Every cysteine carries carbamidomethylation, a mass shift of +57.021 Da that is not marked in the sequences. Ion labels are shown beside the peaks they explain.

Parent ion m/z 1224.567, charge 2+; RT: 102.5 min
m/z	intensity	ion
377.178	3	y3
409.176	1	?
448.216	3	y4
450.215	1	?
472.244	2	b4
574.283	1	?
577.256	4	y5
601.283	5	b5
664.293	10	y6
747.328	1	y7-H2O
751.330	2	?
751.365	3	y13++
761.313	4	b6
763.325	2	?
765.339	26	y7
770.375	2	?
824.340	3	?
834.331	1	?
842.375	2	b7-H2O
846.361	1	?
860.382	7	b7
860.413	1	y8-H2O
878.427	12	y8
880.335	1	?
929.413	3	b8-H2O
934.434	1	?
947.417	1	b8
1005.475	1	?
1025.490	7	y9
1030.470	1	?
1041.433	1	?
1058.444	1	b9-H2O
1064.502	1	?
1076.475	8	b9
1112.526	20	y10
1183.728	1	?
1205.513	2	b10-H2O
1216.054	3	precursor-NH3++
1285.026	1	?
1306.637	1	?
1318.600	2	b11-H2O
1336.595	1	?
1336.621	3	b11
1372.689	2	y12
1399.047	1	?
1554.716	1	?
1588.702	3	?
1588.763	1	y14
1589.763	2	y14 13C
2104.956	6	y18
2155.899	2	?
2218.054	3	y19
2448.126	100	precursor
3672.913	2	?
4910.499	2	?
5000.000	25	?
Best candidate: ETIQECVSEFISFITSEASDR (99%)
Elemental formula: C104H162N26O40S | Calculated monoisotopic mass: 2447.1162 Da | Matched intensity: 80% | Bonds covered: 16 of 20 | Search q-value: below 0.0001 | Precursor neutral mass: 2447.119 Da | Order taken from the database: E1-T2, F10-I11, S19-R21

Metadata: The material is from Adineta vaga. The sample: material: whole animal soluble protein extract. The digestion used trypsin. Acquisition was done on timsTOF Pro.